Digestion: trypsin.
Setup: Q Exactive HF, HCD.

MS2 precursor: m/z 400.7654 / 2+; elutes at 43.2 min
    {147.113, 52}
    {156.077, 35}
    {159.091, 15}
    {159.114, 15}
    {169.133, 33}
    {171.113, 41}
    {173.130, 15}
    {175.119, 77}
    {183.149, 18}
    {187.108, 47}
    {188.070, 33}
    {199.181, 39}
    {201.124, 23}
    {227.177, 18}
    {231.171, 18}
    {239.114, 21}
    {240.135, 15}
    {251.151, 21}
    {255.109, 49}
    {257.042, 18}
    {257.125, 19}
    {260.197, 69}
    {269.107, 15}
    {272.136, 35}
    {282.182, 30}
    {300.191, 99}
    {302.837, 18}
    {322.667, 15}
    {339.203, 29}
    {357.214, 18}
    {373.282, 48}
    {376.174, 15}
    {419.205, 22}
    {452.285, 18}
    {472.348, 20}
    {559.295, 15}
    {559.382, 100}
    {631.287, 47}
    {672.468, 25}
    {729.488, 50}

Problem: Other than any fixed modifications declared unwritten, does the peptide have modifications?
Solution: Negative.

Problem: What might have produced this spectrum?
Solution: AGLSVLLK
Confidence: 99%

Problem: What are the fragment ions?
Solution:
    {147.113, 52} y1+
    {156.077, 35} ?
    {159.091, 15} ?
    {159.114, 15} ?
    {169.133, 33} ?
    {171.113, 41} ?
    {173.130, 15} ?
    {175.119, 77} ?
    {183.149, 18} ?
    {187.108, 47} ?
    {188.070, 33} ?
    {199.181, 39} ?
    {201.124, 23} ?
    {227.177, 18} ?
    {231.171, 18} ?
    {239.114, 21} ?
    {240.135, 15} ?
    {251.151, 21} ?
    {255.109, 49} ?
    {257.042, 18} ?
    {257.125, 19} ?
    {260.197, 69} y2+
    {269.107, 15} ?
    {272.136, 35} ?
    {282.182, 30} internal LSV-H2O
    {300.191, 99} internal LSV
    {302.837, 18} ?
    {322.667, 15} ?
    {339.203, 29} ?
    {357.214, 18} internal GLSV
    {373.282, 48} y3+
    {376.174, 15} ?
    {419.205, 22} ?
    {452.285, 18} ?
    {472.348, 20} y4+
    {559.295, 15} ?
    {559.382, 100} y5+
    {631.287, 47} ?
    {672.468, 25} y6+
    {729.488, 50} y7+

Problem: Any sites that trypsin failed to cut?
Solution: Missed cleavages: none.